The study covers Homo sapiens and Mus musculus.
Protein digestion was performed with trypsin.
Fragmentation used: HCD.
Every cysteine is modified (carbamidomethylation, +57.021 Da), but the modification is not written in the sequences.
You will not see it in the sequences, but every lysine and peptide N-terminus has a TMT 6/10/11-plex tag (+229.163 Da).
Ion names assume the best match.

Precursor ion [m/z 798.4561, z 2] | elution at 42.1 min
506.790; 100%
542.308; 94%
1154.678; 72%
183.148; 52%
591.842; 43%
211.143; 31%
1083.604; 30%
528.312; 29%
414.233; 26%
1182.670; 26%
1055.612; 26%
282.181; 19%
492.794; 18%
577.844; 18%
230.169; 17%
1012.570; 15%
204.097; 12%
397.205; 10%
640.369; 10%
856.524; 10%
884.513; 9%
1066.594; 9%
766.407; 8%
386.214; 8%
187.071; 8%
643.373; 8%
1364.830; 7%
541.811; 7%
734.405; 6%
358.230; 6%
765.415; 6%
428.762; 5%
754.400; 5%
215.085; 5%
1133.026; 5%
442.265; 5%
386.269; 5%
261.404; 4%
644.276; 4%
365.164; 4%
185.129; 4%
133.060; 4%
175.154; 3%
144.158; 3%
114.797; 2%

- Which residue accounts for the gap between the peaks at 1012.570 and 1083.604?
  Measured gap 71.034 versus residue mass 71.037: a match to alanine (A).

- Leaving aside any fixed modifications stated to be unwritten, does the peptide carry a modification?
  The answer is no.

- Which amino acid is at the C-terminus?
  Residue: asparagine (N).

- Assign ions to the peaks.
  133.060 y1 +N | 204.097 y2 +A | 414.233 y4 +PI | 386.269 b1 +R | 643.373 b3 +QE | 884.513 b5 +QI | 1012.570 b6 +Q | 506.790 b6++ | 1083.604 b7 +A | 542.308 b7++ | 1182.670 b8 +V | 591.842 b8++ | 640.369 b9++ +P | 187.071 y2-NH3 | 397.205 y4-NH3 | 754.400 b4-NH3 | 856.524 a5 | 1055.612 a7 | 1154.678 a8 | 183.148 internal PI-CO | 185.129 internal IA | 211.143 internal PI | 282.181 internal PIA | 230.169 tag ion

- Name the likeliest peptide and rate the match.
  RQEQIQAVPIAN, probability 99%